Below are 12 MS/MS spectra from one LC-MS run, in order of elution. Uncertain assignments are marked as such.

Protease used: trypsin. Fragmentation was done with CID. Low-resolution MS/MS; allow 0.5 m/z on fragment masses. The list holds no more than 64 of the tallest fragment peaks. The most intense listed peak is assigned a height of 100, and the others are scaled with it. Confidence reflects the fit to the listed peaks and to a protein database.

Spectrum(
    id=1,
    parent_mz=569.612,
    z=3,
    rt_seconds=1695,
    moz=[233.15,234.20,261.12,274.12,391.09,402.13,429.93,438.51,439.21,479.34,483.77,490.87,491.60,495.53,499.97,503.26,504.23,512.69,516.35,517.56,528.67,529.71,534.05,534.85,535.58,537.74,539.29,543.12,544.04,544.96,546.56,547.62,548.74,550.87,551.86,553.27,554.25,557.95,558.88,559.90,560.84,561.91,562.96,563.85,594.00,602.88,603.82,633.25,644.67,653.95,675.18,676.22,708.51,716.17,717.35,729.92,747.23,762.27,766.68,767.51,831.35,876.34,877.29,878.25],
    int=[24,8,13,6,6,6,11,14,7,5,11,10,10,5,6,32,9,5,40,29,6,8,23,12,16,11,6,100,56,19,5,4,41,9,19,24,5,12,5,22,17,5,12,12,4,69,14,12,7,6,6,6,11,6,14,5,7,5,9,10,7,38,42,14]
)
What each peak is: 274.12 = y(2), 402.13 = y(3), 503.26 = y(4), 831.35 = y(7), 537.74 = y(9)(2+), 633.25 = b(5), 876.34 = b(7), 553.27 = b(9)(2+), 602.88 = b(10)(2+), 717.35 = b(12)(2+), 429.93 = b(7)-H2O(2+), 708.51 = b(12)-H2O(2+), 563.85 = precursor-H2O(3+), 504.23 = y(4) 13C
Candidate sequences:
1. (cam)-RFNSANEDNVTQVR - 70%
2. another sequence or form - 30%

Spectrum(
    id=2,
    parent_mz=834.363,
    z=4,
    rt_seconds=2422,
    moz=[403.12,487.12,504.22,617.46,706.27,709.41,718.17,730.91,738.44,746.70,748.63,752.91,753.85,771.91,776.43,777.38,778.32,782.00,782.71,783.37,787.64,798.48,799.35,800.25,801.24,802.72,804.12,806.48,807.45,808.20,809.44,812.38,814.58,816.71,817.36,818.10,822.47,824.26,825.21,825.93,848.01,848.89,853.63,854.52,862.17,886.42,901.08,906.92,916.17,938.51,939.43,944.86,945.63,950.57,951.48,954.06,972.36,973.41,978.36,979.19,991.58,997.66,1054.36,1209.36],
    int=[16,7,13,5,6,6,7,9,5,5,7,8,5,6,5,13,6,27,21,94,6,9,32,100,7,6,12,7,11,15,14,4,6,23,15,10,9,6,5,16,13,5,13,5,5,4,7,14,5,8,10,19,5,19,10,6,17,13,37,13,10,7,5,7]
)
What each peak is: 403.12 = y(4), 504.22 = y(5), 617.46 = y(6), 777.38 = y(7), 782.71 = y(15)(2+), 808.20 = b(8), 886.42 = b(15)(2+), 950.57 = b(16)(2+), 853.63 = b(23)(3+), 906.92 = b(24)(3+), 978.36 = b(26)(3+), 487.12 = y(5)-NH3, 778.32 = y(7) 13C
Candidate sequences:
1. (cam)-AADAHVDAHYYEQNEQPTGTC(cam)AAC(cam)ITGGNR - 20%
2. AADAH(cam)VDAHYYEQNEQPTGTC(cam)AAC(cam)ITGGNR - 5%
3. another sequence or form - 75%
Localization is not certain.

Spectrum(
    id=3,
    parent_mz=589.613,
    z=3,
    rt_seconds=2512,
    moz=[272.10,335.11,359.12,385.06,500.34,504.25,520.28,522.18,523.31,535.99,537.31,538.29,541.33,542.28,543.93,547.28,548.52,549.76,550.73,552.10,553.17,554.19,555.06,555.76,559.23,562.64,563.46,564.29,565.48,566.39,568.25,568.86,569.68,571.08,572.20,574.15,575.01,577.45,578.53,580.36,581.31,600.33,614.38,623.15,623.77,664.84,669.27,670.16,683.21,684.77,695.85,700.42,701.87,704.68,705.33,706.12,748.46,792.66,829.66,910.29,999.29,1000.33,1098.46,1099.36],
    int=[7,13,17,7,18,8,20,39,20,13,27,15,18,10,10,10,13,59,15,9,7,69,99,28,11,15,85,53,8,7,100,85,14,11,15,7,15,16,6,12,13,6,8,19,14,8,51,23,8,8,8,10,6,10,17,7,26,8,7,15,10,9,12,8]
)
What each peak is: 272.10 = y(2), 359.12 = y(3), 522.18 = y(4), 669.27 = y(5), 335.11 = y(5)(2+), 999.29 = b(8), 500.34 = b(8)(2+), 1098.46 = b(9), 549.76 = b(9)(2+), 623.77 = b(10)(2+), 704.68 = b(11)(2+), 748.46 = b(12)(2+), 504.25 = y(4)-H2O, 695.85 = b(11)-H2O(2+), 670.16 = y(5) 13C, 1099.36 = b(9) 13C
Candidate sequences:
1. (cam)-KPEEVDDEVFYSPR - 50%
2. KPEE(cam)VDDEVFYSPR - 5%
3. KPE(cam)EVDDEVFYSPR - 5%
4. another sequence or form - 40%
Localization is not certain.

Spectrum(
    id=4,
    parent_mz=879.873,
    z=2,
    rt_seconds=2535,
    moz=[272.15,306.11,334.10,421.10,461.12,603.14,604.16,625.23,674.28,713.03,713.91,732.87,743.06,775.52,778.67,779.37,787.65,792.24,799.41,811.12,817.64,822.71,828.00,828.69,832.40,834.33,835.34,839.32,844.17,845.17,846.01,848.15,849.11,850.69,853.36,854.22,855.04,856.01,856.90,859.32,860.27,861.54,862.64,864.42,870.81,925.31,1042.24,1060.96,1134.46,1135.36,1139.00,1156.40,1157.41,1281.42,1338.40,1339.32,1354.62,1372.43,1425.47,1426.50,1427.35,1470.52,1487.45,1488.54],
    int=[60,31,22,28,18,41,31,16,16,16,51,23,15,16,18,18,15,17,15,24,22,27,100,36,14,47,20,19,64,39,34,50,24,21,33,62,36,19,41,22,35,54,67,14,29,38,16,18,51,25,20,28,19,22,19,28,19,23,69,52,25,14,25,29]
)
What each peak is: 272.15 = y(2), 603.14 = y(5), 674.28 = y(6), 834.33 = y(7), 1134.46 = y(10), 1281.42 = y(11), 1338.40 = y(12), 1425.47 = y(13), 334.10 = b(2), 421.10 = b(3), 625.23 = b(5), 925.31 = b(8), 1156.40 = b(10), 1372.43 = b(12), 1487.45 = b(13), 461.12 = b(4)-NH3, 779.37 = b(7)-NH3, 1470.52 = b(13)-NH3, 306.11 = a(2), 870.81 = precursor-H2O(2+), 835.34 = y(7) 13C, 1135.36 = y(10) 13C, 1157.41 = b(10) 13C, 1426.50 = y(13) 13C, 1488.54 = b(13) 13C
Candidate sequences:
1. (cam)-YISGFGNEC(cam)ASEDPR - 70%
2. another sequence or form - 30%

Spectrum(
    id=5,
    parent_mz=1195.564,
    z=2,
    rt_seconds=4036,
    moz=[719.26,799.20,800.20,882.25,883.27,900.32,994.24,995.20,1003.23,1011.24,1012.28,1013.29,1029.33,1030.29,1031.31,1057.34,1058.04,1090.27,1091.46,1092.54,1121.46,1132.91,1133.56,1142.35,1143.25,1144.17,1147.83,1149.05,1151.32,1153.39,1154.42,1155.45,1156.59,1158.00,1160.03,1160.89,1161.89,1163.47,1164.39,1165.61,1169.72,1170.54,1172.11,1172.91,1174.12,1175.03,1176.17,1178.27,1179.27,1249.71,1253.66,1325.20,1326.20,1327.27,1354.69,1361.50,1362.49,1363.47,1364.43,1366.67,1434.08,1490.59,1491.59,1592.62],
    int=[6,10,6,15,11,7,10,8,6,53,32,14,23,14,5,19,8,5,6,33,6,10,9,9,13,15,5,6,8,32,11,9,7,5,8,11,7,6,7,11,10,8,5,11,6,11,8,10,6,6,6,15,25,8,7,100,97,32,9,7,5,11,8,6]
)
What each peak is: 719.26 = y(7), 1361.50 = y(15), 1490.59 = y(16), 1058.04 = y(21)(2+), 799.20 = b(6), 900.32 = b(7), 1029.33 = b(8), 882.25 = b(7)-H2O, 1011.24 = b(8)-H2O, 800.20 = b(6) 13C, 1012.28 = b(8)-H2O 13C, 1030.29 = b(8) 13C, 1362.49 = y(15) 13C, 1491.59 = y(16) 13C
Candidate sequences:
1. (cam)-FASYC(cam)LTEPGSGSDAASLLTSAK - 40%
2. another sequence or form - 60%

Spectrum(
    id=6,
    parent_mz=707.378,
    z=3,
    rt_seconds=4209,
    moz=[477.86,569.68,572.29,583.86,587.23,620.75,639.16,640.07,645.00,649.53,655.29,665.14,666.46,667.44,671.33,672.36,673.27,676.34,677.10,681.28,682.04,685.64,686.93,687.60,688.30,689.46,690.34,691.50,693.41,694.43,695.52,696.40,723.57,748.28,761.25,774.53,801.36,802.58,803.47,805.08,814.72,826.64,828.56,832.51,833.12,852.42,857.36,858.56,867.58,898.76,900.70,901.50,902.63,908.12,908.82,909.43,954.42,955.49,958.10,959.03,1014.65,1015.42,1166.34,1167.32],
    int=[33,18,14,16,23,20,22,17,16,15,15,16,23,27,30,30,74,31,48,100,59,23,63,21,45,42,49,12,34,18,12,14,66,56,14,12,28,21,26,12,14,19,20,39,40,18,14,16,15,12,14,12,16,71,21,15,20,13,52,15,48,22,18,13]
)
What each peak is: 572.29 = y(6), 671.33 = y(7), 857.36 = y(9), 954.42 = y(10), 477.86 = y(10)(2+), 673.27 = y(13)(2+), 826.64 = y(16)(2+), 908.12 = y(17)(2+), 639.16 = b(5), 583.86 = b(9)(2+), 902.63 = b(16)(2+), 955.49 = y(10) 13C
Candidate sequences:
1. (cam)-TFYGLHQDFPSVVVVGLGK - 70%
2. another sequence or form - 30%

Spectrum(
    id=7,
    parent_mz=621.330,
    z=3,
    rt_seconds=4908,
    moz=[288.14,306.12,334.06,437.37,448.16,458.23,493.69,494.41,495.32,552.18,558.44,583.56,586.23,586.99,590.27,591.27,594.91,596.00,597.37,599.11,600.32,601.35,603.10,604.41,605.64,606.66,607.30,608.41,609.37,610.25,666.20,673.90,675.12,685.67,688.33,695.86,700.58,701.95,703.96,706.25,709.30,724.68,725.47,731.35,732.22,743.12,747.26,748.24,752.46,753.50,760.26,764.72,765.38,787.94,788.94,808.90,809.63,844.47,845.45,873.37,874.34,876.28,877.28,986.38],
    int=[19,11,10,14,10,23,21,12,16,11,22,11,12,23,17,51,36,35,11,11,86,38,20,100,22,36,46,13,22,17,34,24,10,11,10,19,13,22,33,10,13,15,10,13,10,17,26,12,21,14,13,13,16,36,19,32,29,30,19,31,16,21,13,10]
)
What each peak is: 288.14 = y(2), 458.23 = y(4), 747.26 = y(6), 876.28 = y(7), 495.32 = y(8)(2+), 764.72 = y(13)(2+), 334.06 = b(2), 760.26 = b(6), 873.37 = b(7), 437.37 = b(7)(2+), 986.38 = b(8), 493.69 = b(8)(2+), 558.44 = b(9)(2+), 731.35 = b(12)(2+), 787.94 = b(13)(2+), 844.47 = b(14)(2+), 600.32 = y(5)-H2O, 306.12 = a(2), 601.35 = y(5)-H2O 13C, 748.24 = y(6) 13C, 874.34 = b(7) 13C, 877.28 = y(7) 13C
Candidate sequences:
1. (cam)-YLPDTLLLEEC(cam)GLLR - 65%
2. another sequence or form - 35%

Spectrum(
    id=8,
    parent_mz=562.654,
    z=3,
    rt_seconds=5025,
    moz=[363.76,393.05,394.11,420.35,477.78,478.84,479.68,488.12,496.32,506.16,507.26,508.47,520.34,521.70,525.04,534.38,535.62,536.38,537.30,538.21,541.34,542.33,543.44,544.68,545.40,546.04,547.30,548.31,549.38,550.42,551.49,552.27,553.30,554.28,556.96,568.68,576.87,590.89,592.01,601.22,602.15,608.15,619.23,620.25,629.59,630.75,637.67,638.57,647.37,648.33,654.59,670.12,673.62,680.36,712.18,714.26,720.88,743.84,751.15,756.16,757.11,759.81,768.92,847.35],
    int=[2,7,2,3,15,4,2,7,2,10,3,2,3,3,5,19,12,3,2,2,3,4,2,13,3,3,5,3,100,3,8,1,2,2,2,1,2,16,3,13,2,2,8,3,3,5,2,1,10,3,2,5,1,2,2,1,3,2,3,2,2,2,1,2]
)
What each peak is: 393.05 = y(3), 506.16 = y(4), 619.23 = y(5), 847.35 = y(7), 477.78 = b(7)(2+), 534.38 = b(8)(2+), 590.89 = b(9)(2+), 647.37 = b(10)(2+), 601.22 = y(5)-H2O, 394.11 = y(3) 13C, 507.26 = y(4) 13C, 602.15 = y(5)-H2O 13C, 620.25 = y(5) 13C
Candidate sequences:
1. (cam)-RHLDFLDILLFAR - 50%
2. RH(cam)LDFLDILLFAR - 15%
3. RHLD(cam)FLDILLFAR - 5%
4. another sequence or form - 30%
Localization is not certain.

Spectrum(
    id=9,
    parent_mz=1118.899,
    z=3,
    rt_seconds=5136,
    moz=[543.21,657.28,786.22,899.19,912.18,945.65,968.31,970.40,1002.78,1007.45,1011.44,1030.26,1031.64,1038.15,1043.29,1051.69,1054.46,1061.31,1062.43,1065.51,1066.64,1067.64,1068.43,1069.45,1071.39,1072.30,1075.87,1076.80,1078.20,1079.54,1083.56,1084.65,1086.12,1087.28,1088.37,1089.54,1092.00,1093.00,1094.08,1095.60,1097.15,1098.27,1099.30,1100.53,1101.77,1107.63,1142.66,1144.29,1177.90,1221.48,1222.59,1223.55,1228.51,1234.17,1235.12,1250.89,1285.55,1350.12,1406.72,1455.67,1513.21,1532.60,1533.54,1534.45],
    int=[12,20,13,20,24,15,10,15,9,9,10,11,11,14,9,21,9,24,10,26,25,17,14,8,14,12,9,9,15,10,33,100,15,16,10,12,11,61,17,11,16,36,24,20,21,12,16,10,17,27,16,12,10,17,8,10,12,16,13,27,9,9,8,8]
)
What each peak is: 543.21 = y(5), 657.28 = y(6), 786.22 = y(7), 899.19 = y(8), 968.31 = y(17)(2+), 1142.66 = y(20)(2+), 1071.39 = b(9), 1234.17 = b(10), 1532.60 = b(13), 945.65 = b(16)(2+), 1038.15 = b(18)(2+), 1228.51 = b(21)(2+), 970.40 = y(9) or y(26)(3+), 1406.72 = y(25)(2+) or b(24)(2+), 1072.30 = b(9) 13C, 1235.12 = b(10) 13C, 1533.54 = b(13) 13C
Candidate sequences:
1. (cam)-LC(cam)DPSEQALYGKLPIFGQYFALENPGTIR - 55%
2. LC(cam)D(cam)PSEQALYGKLPIFGQYFALENPGTIR - 10%
3. LC(cam)DPSE(cam)QALYGKLPIFGQYFALENPGTIR - 10%
4. another sequence or form - 25%
Localization is not certain.

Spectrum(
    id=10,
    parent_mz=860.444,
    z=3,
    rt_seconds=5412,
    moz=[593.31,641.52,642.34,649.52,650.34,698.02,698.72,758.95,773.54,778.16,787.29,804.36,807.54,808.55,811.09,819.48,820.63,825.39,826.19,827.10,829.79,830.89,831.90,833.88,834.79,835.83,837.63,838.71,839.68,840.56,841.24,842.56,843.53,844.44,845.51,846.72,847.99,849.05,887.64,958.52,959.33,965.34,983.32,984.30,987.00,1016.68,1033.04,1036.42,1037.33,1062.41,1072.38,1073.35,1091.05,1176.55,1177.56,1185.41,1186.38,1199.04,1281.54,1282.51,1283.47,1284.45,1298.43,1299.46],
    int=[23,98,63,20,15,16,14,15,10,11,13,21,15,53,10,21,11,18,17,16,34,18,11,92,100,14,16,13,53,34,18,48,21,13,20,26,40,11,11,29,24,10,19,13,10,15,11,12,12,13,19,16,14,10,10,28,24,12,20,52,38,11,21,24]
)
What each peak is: 1281.54 = y(12), 641.52 = y(12)(2+), 698.02 = y(13)(2+), 1033.04 = y(19)(2+), 1176.55 = y(22)(2+), 1072.38 = b(10), 1185.41 = b(11), 1298.43 = b(12), 1073.35 = b(10) 13C, 1186.38 = b(11) 13C
Candidate sequences:
1. (cam)-GIETGAEDLEILPNGLTFFSTGLK - 25%
2. another sequence or form - 75%

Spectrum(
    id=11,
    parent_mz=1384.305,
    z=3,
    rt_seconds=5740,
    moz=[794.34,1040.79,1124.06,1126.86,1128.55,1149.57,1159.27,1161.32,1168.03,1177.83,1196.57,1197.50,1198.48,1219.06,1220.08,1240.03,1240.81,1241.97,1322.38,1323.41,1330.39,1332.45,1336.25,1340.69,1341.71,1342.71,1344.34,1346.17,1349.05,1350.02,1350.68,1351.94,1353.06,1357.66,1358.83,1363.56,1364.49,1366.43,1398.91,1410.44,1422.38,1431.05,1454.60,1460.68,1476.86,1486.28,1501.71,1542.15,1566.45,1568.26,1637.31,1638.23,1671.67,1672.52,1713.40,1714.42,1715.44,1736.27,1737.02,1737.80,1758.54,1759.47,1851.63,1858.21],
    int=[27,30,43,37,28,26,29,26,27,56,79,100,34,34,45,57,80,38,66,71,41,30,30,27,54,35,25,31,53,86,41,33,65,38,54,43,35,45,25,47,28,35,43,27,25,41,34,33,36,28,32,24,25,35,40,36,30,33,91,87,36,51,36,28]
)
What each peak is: 794.34 = y(6), 1159.27 = y(9), 1566.45 = y(12), 1196.57 = y(19)(2+), 1240.03 = y(20)(2+), 1501.71 = y(24)(2+), 1736.27 = y(28)(2+), 1671.67 = b(13), 1219.06 = b(20)(2+), 1350.02 = b(22)(2+)
Candidate sequences:
1. WTYEVPRDTC(cam)LSYSPLLQNIFDEYSDYC(cam)LTLC(cam)K as its M+1 isotope - 90%
Modifications: carbamidomethylation on C10, carbamidomethylation on C28 and carbamidomethylation on C32; Cleavages seen: 9 of 32; Residues the ladder does not order: W1-V5, P6-T9, C10-Y13, P15-I20, E23-Y24, S25-Y27, C28-K33

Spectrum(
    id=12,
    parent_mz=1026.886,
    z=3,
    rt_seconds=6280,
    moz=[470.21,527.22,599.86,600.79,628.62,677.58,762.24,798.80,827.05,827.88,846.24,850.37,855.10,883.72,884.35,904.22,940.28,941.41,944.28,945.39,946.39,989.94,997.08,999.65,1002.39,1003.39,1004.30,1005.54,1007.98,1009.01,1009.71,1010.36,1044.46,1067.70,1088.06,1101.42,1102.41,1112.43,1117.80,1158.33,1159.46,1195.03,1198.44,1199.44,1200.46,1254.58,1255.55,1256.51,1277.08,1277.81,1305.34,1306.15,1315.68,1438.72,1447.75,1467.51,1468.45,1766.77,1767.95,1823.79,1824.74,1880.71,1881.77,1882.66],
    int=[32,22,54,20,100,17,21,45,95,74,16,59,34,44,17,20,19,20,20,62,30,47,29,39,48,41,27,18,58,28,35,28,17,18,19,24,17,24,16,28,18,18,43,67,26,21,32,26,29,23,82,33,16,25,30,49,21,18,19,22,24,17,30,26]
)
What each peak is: -
Candidate sequences: no peptide assigned